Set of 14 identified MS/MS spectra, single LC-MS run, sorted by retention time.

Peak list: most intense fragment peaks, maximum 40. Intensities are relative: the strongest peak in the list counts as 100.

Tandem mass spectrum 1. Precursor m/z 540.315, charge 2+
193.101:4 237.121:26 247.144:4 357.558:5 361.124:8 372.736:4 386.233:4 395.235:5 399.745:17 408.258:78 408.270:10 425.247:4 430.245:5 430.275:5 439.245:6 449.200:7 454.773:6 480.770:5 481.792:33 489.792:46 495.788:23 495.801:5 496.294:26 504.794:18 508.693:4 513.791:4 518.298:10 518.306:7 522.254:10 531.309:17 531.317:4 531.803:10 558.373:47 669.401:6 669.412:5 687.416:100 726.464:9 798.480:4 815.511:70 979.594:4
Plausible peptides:
1. TYKEKRALA, near certain, 99%
Mods: none
Theoretical neutral mass: 1078.6135 Da
Order not shown by the fragments: R6-A7
Peaks accounted for:
193.101 4 none
237.121 26 a2
247.144 4 none
357.558 5 none
361.124 8 none
372.736 4 none
386.233 4 none
395.235 5 none
399.745 17 y7-17^2
408.258 78 y7^2
408.270 10 none
425.247 4 none
430.245 5 b7-18^2
430.275 5 y4
439.245 6 b7^2
449.200 7 none
454.773 6 none
480.770 5 none
481.792 33 none
489.792 46 y8^2
495.788 23 b8^2
495.801 5 none
496.294 26 b8^2+i
504.794 18 none
508.693 4 none
513.791 4 none
518.298 10 none
518.306 7 none
522.254 10 b4
531.309 17 p-18^2
531.317 4 none
531.803 10 p-17^2
558.373 47 y5
669.401 6 y6-18
669.412 5 none
687.416 100 y6
726.464 9 none
798.480 4 y7-17
815.511 70 y7
979.594 4 none

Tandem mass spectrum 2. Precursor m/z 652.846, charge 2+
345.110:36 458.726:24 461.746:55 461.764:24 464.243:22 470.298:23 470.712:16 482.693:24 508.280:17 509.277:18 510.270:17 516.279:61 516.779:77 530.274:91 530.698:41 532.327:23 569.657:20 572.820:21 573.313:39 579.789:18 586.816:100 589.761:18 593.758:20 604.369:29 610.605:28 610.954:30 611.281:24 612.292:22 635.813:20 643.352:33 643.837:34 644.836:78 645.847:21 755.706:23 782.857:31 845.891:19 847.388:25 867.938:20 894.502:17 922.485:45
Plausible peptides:
1. AAGVRNPQQHLN, very likely, 90%
Mods: none
Theoretical neutral mass: 1303.6745 Da
Order not shown by the fragments: A1-Q9
Peaks accounted for:
345.110 36 none
458.726 24 none
461.746 55 b9^2
461.764 24 none
464.243 22 none
470.298 23 none
470.712 16 none
482.693 24 none
508.280 17 none
509.277 18 none
510.270 17 none
516.279 61 none
516.779 77 none
530.274 91 b10^2
530.698 41 none
532.327 23 none
569.657 20 none
572.820 21 none
573.313 39 none
579.789 18 none
586.816 100 b11^2
589.761 18 none
593.758 20 none
604.369 29 none
610.605 28 none
610.954 30 none
611.281 24 none
612.292 22 none
635.813 20 none
643.352 33 none
643.837 34 p-18^2
644.836 78 none
645.847 21 none
755.706 23 none
782.857 31 none
845.891 19 none
847.388 25 none
867.938 20 none
894.502 17 none
922.485 45 b9

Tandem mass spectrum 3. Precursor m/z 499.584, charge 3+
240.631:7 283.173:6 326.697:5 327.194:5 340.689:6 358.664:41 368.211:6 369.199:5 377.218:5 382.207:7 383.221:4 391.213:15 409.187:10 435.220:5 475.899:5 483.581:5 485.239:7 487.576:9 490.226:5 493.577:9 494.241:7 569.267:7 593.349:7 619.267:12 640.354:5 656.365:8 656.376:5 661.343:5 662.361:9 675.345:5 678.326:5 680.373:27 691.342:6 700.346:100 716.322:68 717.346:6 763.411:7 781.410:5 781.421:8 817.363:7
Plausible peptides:
1. PPRELSTPERGEE, near certain, 99%
Mods: none
Theoretical neutral mass: 1495.7267 Da
Order not shown by the fragments: P2-E4, R10-E12
Peaks accounted for:
240.631 7 b4^2
283.173 6 none
326.697 5 none
327.194 5 none
340.689 6 b6^2
358.664 41 y6^2
368.211 6 none
369.199 5 none
377.218 5 none
382.207 7 b7-18^2
383.221 4 none
391.213 15 b7^2
409.187 10 y7^2
435.220 5 none
475.899 5 none
483.581 5 none
485.239 7 none
487.576 9 none
490.226 5 y4
493.577 9 p-18^3
494.241 7 none
569.267 7 internal PERGE
593.349 7 b5
619.267 12 y5
640.354 5 none
656.365 8 none
656.376 5 none
661.343 5 none
662.361 9 b6-18
675.345 5 b12^2
678.326 5 none
680.373 27 b6
691.342 6 y12-18^2
700.346 100 y12^2
716.322 68 y6
717.346 6 none
763.411 7 b7-18
781.410 5 none
781.421 8 b7
817.363 7 y7

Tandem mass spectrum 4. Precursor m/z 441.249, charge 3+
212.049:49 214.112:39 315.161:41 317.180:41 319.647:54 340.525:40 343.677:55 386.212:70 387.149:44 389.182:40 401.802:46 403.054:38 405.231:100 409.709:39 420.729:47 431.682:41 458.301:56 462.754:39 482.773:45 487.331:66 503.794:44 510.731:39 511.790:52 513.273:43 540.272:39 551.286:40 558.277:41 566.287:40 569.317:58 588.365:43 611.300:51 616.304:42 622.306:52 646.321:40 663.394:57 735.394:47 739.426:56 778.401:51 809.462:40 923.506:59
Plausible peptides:
1. GKNVNAGGHKLGLG, very likely, 90%
Mods: none
Theoretical neutral mass: 1320.7262 Da
Order not shown by the fragments: G1-N3, A6-H9, K10-G14
Peaks accounted for:
212.049 49 none
214.112 39 none
315.161 41 none
317.180 41 none
319.647 54 none
340.525 40 none
343.677 55 none
386.212 70 none
387.149 44 none
389.182 40 none
401.802 46 none
403.054 38 none
405.231 100 y9^2
409.709 39 none
420.729 47 none
431.682 41 none
458.301 56 none
462.754 39 none
482.773 45 none
487.331 66 y5
503.794 44 none
510.731 39 none
511.790 52 y11^2
513.273 43 b5
540.272 39 none
551.286 40 none
558.277 41 none
566.287 40 none
569.317 58 none
588.365 43 none
611.300 51 none
616.304 42 none
622.306 52 none
646.321 40 none
663.394 57 none
735.394 47 none
739.426 56 none
778.401 51 none
809.462 40 y9
923.506 59 y10

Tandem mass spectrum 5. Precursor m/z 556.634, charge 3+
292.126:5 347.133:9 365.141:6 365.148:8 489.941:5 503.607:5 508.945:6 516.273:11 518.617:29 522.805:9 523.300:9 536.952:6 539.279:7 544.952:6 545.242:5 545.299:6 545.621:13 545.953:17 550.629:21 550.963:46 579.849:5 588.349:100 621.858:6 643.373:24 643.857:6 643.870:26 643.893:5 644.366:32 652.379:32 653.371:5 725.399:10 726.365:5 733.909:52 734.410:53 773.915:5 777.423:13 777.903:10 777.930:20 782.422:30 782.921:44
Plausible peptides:
1. NSYQPTNKGRYKVL, very likely, 90%
Mods: none
Theoretical neutral mass: 1666.8791 Da
Order not shown by the fragments: P5-L14
Peaks accounted for:
292.126 5 none
347.133 9 b3-18
365.141 6 none
365.148 8 b3
489.941 5 none
503.607 5 none
508.945 6 none
516.273 11 none
518.617 29 y13^3
522.805 9 none
523.300 9 none
536.952 6 none
539.279 7 none
544.952 6 none
545.242 5 none
545.299 6 none
545.621 13 none
545.953 17 none
550.629 21 p-18^3
550.963 46 p-17^3
579.849 5 none
588.349 100 y10^2
621.858 6 none
643.373 24 y11-18^2
643.857 6 none
643.870 26 y11-17^2
643.893 5 none
644.366 32 y11-17^2+i
652.379 32 y11^2
653.371 5 none
725.399 10 y12-17^2
726.365 5 none
733.909 52 y12^2
734.410 53 y12^2+i
773.915 5 none
777.423 13 y13^2
777.903 10 none
777.930 20 y13^2+i
782.422 30 none
782.921 44 none

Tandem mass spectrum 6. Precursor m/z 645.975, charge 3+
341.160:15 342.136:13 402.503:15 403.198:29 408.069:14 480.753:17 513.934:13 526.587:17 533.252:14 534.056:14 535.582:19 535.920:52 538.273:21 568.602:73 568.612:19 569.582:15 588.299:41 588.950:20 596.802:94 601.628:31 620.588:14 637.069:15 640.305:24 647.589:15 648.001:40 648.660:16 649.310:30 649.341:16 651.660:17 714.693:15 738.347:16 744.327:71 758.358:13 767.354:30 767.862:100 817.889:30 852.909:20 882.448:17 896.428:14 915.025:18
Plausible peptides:
1. (ac)-MKTPEDPGSPKQHEVVD, very likely, 90%
Mods: acetylation on the N-terminus
Theoretical neutral mass: 1934.9044 Da
Order not shown by the fragments: M1-K2, P4-D6, P7-H13, E14-D17
Peaks accounted for:
341.160 15 none
342.136 13 none
402.503 15 none
403.198 29 b3
408.069 14 none
480.753 17 none
513.934 13 none
526.587 17 none
533.252 14 none
534.056 14 none
535.582 19 none
535.920 52 none
538.273 21 none
568.602 73 none
568.612 19 none
569.582 15 none
588.299 41 y11-17^2
588.950 20 none
596.802 94 y11^2
601.628 31 none
620.588 14 none
637.069 15 none
640.305 24 p-17^3
647.589 15 none
648.001 40 none
648.660 16 none
649.310 30 none
649.341 16 none
651.660 17 none
714.693 15 none
738.347 16 b13^2
744.327 71 b6
758.358 13 y14-18^2
767.354 30 y14^2
767.862 100 none
817.889 30 y15^2
852.909 20 none
882.448 17 none
896.428 14 none
915.025 18 none

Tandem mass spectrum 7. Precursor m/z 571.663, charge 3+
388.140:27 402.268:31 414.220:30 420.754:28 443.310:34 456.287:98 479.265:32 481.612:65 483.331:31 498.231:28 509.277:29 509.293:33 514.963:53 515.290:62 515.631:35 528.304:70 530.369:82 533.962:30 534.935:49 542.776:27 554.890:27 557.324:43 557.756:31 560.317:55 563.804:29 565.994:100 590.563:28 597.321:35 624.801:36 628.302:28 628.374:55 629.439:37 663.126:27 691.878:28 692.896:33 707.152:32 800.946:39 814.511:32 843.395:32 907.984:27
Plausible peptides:
1. LGTWKSEPGQVKAAIK, very likely, 90%
Mods: none
Theoretical neutral mass: 1711.9621 Da
Order not shown by the fragments: L1-G2, T3-W4, K5-E7, G9-Q10, A14-K16
Peaks accounted for:
388.140 27 none
402.268 31 y4
414.220 30 none
420.754 28 none
443.310 34 none
456.287 98 y9^2
479.265 32 none
481.612 65 none
483.331 31 none
498.231 28 none
509.277 29 none
509.293 33 none
514.963 53 y14^3
515.290 62 none
515.631 35 none
528.304 70 none
530.369 82 y5
533.962 30 none
534.935 49 none
542.776 27 b10^2
554.890 27 none
557.324 43 none
557.756 31 none
560.317 55 none
563.804 29 none
565.994 100 p-17^3
590.563 28 none
597.321 35 none
624.801 36 none
628.302 28 none
628.374 55 y12^2
629.439 37 y6
663.126 27 none
691.878 28 b13^2
692.896 33 none
707.152 32 none
800.946 39 none
814.511 32 y8
843.395 32 none
907.984 27 none

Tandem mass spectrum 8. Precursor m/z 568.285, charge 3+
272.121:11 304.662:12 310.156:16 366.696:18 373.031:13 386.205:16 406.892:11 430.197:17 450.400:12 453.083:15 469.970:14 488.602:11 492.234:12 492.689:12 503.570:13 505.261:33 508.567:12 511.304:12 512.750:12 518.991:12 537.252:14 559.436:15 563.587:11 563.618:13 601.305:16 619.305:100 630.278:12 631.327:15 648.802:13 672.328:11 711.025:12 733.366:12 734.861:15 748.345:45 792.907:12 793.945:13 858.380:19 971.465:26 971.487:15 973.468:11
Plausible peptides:
1. LKDEADADLINAGKET, very likely, 90%
Mods: none
Theoretical neutral mass: 1701.8421 Da
Order not shown by the fragments: L1-D6, A7-D8, A12-T16
Peaks accounted for:
272.121 11 none
304.662 12 none
310.156 16 y6^2
366.696 18 y7^2
373.031 13 none
386.205 16 internal AGKE
406.892 11 none
430.197 17 none
450.400 12 none
453.083 15 none
469.970 14 none
488.602 11 none
492.234 12 none
492.689 12 none
503.570 13 none
505.261 33 y5
508.567 12 none
511.304 12 none
512.750 12 none
518.991 12 none
537.252 14 none
559.436 15 none
563.587 11 none
563.618 13 none
601.305 16 none
619.305 100 y6
630.278 12 none
631.327 15 none
648.802 13 none
672.328 11 b6
711.025 12 none
733.366 12 none
734.861 15 none
748.345 45 none
792.907 12 none
793.945 13 none
858.380 19 b8
971.465 26 b9
971.487 15 none
973.468 11 none

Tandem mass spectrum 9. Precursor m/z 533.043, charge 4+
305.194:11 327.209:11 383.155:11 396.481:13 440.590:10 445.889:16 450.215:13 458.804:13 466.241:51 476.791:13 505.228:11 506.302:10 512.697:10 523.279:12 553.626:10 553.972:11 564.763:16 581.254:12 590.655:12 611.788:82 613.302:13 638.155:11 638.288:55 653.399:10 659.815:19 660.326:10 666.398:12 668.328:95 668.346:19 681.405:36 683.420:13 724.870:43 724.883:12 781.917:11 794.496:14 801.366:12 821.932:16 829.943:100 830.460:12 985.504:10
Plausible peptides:
1. GWVKPIIIGRHAYGDQYR, very likely, 90%
Mods: none
Theoretical neutral mass: 2128.1330 Da
Order not shown by the fragments: G1-K4, P5-I6, G9-R10, H11-Y13, G14-D15, Q16-R18
Peaks accounted for:
305.194 11 none
327.209 11 none
383.155 11 none
396.481 13 none
440.590 10 none
445.889 16 y11^3
450.215 13 none
458.804 13 none
466.241 51 y3
476.791 13 none
505.228 11 y8^2
506.302 10 none
512.697 10 none
523.279 12 none
553.626 10 y14^3
553.972 11 none
564.763 16 none
581.254 12 none
590.655 12 none
611.788 82 y10^2
613.302 13 none
638.155 11 none
638.288 55 y5
653.399 10 none
659.815 19 y11-17^2
660.326 10 none
666.398 12 none
668.328 95 y11^2
668.346 19 none
681.405 36 b6
683.420 13 none
724.870 43 y12^2
724.883 12 none
781.917 11 none
794.496 14 b7
801.366 12 none
821.932 16 none
829.943 100 y14^2
830.460 12 none
985.504 10 none

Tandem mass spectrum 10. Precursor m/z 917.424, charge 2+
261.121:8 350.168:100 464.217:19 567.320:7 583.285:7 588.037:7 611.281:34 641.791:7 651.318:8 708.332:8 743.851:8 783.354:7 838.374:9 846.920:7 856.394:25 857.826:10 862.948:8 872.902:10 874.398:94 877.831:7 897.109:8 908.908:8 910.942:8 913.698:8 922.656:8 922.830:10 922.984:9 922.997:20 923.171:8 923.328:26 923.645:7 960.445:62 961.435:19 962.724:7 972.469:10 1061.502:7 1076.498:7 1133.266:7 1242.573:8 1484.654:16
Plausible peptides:
1. TPSPASTMTPPSSGANPYA, very likely, 90%
Mods: none
Theoretical neutral mass: 1832.8251 Da
Order not shown by the fragments: T1-M8, P10-S13, G14-A15, P17-A19
Peaks accounted for:
261.121 8 none
350.168 100 y3
464.217 19 y4
567.320 7 none
583.285 7 none
588.037 7 none
611.281 34 none
641.791 7 none
651.318 8 none
708.332 8 none
743.851 8 none
783.354 7 none
838.374 9 none
846.920 7 none
856.394 25 b9-18
857.826 10 none
862.948 8 none
872.902 10 none
874.398 94 b9
877.831 7 none
897.109 8 none
908.908 8 p-17^2
910.942 8 none
913.698 8 none
922.656 8 none
922.830 10 none
922.984 9 none
922.997 20 none
923.171 8 none
923.328 26 none
923.645 7 none
960.445 62 y10
961.435 19 none
962.724 7 none
972.469 10 none
1061.502 7 y11
1076.498 7 none
1133.266 7 none
1242.573 8 b13
1484.654 16 b16

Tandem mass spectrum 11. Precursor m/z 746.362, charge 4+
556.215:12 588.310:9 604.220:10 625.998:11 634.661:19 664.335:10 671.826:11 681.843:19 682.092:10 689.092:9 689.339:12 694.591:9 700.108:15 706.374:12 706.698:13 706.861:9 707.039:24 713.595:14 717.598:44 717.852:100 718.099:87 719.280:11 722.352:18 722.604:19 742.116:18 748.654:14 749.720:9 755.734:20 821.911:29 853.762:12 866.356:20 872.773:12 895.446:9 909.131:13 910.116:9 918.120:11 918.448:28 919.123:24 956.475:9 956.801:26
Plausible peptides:
1. RFFHETETPRPKDFLSKFYMGHDP, very likely, 90%
Mods: none
Theoretical neutral mass: 2981.4283 Da
Order not shown by the fragments: R1-H4, E5-T6, E7-L15, S16-K17, M20-H22
Peaks accounted for:
556.215 12 y5
588.310 9 b4
604.220 10 none
625.998 11 none
634.661 19 b15^3
664.335 10 none
671.826 11 none
681.843 19 none
682.092 10 none
689.092 9 none
689.339 12 none
694.591 9 none
700.108 15 none
706.374 12 b17^3
706.698 13 none
706.861 9 none
707.039 24 none
713.595 14 none
717.598 44 none
717.852 100 none
718.099 87 none
719.280 11 y6
722.352 18 y18^3
722.604 19 none
742.116 18 p-17^4
748.654 14 none
749.720 9 none
755.734 20 none
821.911 29 none
853.762 12 none
866.356 20 y7
872.773 12 none
895.446 9 none
909.131 13 none
910.116 9 none
918.120 11 b22^3
918.448 28 b22^3+i
919.123 24 none
956.475 9 b23^3
956.801 26 b23^3+i

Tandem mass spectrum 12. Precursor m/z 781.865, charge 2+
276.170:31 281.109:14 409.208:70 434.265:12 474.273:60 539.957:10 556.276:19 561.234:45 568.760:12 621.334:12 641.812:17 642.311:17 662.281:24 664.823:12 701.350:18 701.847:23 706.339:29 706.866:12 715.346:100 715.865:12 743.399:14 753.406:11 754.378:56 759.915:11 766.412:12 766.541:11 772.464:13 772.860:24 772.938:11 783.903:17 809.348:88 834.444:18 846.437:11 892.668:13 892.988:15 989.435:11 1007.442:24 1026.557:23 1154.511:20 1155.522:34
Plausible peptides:
1. KGEMDTFPTFKFD, near certain, 99%
Mods: none
Theoretical neutral mass: 1561.7123 Da
Order not shown by the fragments: K1-D5, P8-T9
Peaks accounted for:
276.170 31 internal FK
281.109 14 y2
409.208 70 y3
434.265 12 none
474.273 60 internal PTFK
539.957 10 none
556.276 19 y4
561.234 45 b5
568.760 12 b10-18^2
621.334 12 none
641.812 17 b11^2
642.311 17 b11^2+i
662.281 24 b6
664.823 12 none
701.350 18 none
701.847 23 none
706.339 29 b12-18^2
706.866 12 none
715.346 100 b12^2
715.865 12 none
743.399 14 none
753.406 11 none
754.378 56 y6
759.915 11 none
766.412 12 none
766.541 11 none
772.464 13 none
772.860 24 p-18^2
772.938 11 none
783.903 17 none
809.348 88 b7
834.444 18 none
846.437 11 none
892.668 13 none
892.988 15 none
989.435 11 b9-18
1007.442 24 b9
1026.557 23 none
1154.511 20 b10
1155.522 34 none

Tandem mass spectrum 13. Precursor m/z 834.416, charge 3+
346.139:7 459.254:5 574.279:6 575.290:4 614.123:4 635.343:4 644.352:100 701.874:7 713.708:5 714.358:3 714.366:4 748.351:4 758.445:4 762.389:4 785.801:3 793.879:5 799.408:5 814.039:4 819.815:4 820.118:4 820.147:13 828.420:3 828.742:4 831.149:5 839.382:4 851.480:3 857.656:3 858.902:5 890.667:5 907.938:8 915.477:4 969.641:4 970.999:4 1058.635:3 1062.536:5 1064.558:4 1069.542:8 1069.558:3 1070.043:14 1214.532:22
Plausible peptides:
1. DTFPTFKFDDPKFEVIDKPQS, very likely, 90%
Mods: none
Theoretical neutral mass: 2500.2162 Da
Order not shown by the fragments: D1-T2, P4-D9, P11-K12, E14-V15, K18-S21
Peaks accounted for:
346.139 7 b3-18
459.254 5 y4
574.279 6 y5
575.290 4 none
614.123 4 none
635.343 4 y11-18^2
644.352 100 y11^2
701.874 7 y12^2
713.708 5 none
714.358 3 none
714.366 4 none
748.351 4 none
758.445 4 none
762.389 4 y19^3
785.801 3 none
793.879 5 b13^2
799.408 5 none
814.039 4 none
819.815 4 none
820.118 4 none
820.147 13 none
828.420 3 p-18^3
828.742 4 p-17^3
831.149 5 none
839.382 4 none
851.480 3 none
857.656 3 none
858.902 5 none
890.667 5 none
907.938 8 b15^2
915.477 4 y8
969.641 4 none
970.999 4 none
1058.635 3 none
1062.536 5 y9
1064.558 4 none
1069.542 8 y18^2
1069.558 3 none
1070.043 14 y18^2+i
1214.532 22 b10

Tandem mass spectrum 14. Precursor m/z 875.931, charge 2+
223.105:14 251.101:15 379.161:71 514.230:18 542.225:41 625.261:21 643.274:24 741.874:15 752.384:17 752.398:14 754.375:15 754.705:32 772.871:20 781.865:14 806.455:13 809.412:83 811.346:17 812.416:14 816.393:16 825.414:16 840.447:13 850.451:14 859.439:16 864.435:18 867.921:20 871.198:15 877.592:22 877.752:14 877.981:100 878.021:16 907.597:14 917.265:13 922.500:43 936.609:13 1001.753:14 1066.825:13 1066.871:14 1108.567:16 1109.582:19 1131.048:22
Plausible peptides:
1. SYQYTWIGLHDPTLG, near certain, 99%
Mods: none
Theoretical neutral mass: 1749.8362 Da
Order not shown by the fragments: S1-Y2, L9-T13, L14-G15
Peaks accounted for:
223.105 14 a2
251.101 15 b2
379.161 71 b3
514.230 18 a4
542.225 41 b4
625.261 21 b5-18
643.274 24 b5
741.874 15 y13-18^2
752.384 17 none
752.398 14 y7
754.375 15 none
754.705 32 none
772.871 20 b13-18^2
781.865 14 b13^2
806.455 13 none
809.412 83 y8
811.346 17 b6-18
812.416 14 none
816.393 16 none
825.414 16 none
840.447 13 none
850.451 14 none
859.439 16 none
864.435 18 none
867.921 20 none
871.198 15 none
877.592 22 none
877.752 14 none
877.981 100 none
878.021 16 none
907.597 14 none
917.265 13 none
922.500 43 y9
936.609 13 none
1001.753 14 none
1066.825 13 none
1066.871 14 none
1108.567 16 y10
1109.582 19 none
1131.048 22 none

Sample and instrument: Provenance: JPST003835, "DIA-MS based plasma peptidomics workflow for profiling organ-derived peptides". Sampled organism(s): Mus musculus. Endogenous peptide extraction from mouse plasma (6 µL equivalent) and organs (400 µg equivalent); timsTOF HT LC-MS with DDA and DIA acquisition; some liver DDA runs compare precursor charge ranges 1-5 and 2-5. Sample details: material: kidney; extract: endogenous peptide extract. No protease was used to prepare these peptides. Recorded on timsTOF HT.